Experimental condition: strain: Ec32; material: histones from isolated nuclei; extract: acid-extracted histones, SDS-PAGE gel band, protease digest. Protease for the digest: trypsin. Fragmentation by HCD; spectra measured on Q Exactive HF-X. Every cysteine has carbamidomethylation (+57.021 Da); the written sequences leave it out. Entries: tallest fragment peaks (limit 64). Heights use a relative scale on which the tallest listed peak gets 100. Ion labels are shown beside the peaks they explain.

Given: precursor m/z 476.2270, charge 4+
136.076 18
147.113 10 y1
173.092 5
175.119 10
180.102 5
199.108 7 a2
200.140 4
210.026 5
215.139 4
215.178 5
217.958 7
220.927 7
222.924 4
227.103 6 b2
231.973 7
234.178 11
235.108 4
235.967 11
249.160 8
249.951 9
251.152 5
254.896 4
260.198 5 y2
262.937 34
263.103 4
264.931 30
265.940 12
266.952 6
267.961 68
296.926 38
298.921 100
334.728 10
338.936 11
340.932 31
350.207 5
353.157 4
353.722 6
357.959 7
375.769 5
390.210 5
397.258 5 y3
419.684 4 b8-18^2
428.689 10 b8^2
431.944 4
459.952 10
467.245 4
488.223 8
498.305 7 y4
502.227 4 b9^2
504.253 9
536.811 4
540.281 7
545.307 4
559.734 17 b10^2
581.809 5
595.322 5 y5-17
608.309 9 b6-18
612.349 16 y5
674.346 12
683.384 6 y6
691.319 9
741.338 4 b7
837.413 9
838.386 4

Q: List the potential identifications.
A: PEAKEADDFDTANTHLK
Probability: 0.99

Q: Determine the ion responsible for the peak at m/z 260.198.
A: Identity of m/z 260.198: y2 - the last 2 residues (LK), charge 1+.